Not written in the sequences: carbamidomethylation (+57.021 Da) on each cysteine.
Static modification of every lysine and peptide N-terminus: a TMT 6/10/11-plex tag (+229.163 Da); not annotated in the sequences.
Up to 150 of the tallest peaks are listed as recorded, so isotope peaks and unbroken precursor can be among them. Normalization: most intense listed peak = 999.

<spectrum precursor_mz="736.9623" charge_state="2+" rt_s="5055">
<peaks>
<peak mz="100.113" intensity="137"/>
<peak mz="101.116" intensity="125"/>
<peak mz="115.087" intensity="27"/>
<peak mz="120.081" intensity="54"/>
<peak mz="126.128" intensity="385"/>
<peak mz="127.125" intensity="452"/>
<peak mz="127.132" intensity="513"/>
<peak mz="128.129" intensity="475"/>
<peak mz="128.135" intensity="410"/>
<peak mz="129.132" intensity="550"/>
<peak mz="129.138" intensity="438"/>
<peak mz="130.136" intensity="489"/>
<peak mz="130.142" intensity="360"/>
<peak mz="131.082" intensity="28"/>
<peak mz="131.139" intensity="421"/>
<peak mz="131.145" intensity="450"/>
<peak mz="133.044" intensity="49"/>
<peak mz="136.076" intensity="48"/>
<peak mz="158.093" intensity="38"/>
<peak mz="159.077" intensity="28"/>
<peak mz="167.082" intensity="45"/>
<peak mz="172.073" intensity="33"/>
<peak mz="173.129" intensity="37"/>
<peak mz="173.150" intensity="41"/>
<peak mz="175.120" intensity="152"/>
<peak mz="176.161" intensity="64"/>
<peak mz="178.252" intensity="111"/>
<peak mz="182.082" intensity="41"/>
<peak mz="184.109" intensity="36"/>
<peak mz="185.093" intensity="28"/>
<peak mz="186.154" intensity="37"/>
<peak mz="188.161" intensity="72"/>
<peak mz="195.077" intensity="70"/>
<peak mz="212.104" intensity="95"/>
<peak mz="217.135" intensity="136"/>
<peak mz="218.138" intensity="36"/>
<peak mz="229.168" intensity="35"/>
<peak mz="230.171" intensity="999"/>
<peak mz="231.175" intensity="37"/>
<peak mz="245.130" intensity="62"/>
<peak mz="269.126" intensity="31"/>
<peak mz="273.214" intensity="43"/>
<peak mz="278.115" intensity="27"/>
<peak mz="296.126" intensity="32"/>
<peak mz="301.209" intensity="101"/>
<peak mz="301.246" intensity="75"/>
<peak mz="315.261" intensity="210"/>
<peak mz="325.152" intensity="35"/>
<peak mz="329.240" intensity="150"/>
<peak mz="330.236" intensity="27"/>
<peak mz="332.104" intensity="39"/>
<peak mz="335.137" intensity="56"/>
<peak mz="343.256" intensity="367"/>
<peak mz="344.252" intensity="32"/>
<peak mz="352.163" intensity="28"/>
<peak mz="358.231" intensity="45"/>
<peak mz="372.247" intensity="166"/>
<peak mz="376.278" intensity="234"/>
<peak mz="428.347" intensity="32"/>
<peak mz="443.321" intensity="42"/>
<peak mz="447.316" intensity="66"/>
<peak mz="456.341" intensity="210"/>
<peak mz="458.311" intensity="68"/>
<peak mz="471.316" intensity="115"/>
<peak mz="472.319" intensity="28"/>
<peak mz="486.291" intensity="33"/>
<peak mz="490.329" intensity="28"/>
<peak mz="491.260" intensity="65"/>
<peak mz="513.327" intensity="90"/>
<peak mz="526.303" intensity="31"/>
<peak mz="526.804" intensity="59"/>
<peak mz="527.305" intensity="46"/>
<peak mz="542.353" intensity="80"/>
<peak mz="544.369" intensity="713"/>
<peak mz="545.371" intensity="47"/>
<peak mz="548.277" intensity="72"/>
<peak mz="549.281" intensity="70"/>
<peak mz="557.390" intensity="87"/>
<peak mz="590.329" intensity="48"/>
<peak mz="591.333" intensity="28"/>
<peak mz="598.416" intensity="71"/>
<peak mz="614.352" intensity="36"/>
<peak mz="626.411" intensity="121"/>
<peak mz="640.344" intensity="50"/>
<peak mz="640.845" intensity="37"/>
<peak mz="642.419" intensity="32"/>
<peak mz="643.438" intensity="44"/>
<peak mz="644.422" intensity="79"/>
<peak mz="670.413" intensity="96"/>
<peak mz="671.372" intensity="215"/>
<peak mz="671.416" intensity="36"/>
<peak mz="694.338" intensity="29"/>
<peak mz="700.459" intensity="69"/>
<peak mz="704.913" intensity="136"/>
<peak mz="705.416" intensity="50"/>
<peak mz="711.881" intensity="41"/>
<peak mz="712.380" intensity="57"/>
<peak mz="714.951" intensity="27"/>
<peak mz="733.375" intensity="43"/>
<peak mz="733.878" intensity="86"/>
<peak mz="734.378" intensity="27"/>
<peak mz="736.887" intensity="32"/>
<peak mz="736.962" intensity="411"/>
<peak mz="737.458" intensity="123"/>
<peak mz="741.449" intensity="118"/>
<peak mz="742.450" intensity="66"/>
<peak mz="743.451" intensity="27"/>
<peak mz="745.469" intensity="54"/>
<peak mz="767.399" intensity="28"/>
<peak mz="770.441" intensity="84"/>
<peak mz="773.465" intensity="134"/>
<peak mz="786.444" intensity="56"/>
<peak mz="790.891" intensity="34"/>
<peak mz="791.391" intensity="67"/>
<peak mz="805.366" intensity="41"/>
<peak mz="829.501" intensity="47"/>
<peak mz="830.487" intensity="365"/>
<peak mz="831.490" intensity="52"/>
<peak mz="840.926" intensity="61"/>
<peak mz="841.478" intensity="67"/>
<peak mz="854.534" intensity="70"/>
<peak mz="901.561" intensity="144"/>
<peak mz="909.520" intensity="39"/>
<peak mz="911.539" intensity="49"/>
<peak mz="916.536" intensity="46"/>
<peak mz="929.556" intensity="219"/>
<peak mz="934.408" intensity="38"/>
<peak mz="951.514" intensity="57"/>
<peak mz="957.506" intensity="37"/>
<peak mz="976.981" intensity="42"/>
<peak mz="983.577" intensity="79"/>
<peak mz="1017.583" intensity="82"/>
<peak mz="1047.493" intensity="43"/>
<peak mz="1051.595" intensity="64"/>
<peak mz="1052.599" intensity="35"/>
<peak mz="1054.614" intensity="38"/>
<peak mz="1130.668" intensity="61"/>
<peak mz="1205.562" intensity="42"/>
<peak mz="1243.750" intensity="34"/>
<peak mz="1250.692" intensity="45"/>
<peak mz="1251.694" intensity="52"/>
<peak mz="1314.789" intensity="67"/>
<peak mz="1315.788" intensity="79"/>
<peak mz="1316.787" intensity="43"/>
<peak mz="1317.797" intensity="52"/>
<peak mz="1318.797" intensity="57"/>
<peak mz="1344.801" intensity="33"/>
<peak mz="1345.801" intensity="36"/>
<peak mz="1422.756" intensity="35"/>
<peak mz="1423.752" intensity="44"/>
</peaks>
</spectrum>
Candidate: LLTSEGVPAK 0.99
Modifications: only the fixed ones
Molecular formula: C61[13C]8H119N13[15N]2O19
Precursor mass error: +5.7 ppm
Matched intensity: 61%
Bonds covered: 9 of 9
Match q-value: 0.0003
Protein match: Peptidase U62 modulator of DNA gyrase (Dhaf_4087, B8FT80)
Protein positions: 297-306
Organism: Desulfitobacterium hafniense
Neutral mass: 1471.910 Da
Peptide ends: one end was not made by the enzyme
Annotated peaks:
230.171	tag ion
544.369	y3
129.132	tag reporter
127.132	tag reporter
130.136	tag reporter
128.129	tag reporter
127.125	tag reporter
131.145	tag reporter
129.138	tag reporter
131.139	tag reporter
736.962	prec^2
128.135	tag reporter
126.128	tag reporter
343.256	b1
830.487	b6
130.142	tag reporter
376.278	y1
929.556	b7
456.341	b2
315.261	a1
901.561	a7
773.465	b5
737.458	prec^2 13C
626.411	b4-18
557.390	b3
1017.583	y8
644.422	b4
700.459	y5
447.316	y2
1130.668	y9
745.469	a5
831.490	b6 13C
911.539	b7-18
545.371	y3 13C
829.501	y6
916.536	y7
643.438	y4
231.175	tag ion 13C
428.347	a2

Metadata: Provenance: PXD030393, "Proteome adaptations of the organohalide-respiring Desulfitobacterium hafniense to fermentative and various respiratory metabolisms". organism=Desulfitobacterium hafniense DCB-2. Sample details: strain: DCB-2; material: cells; extract: OFF-Gel peptide fraction; fraction: 07. Peptides were generated by digestion with trypsin. The spectra come from Orbitrap Fusion Lumos, and fragmentation was by HCD.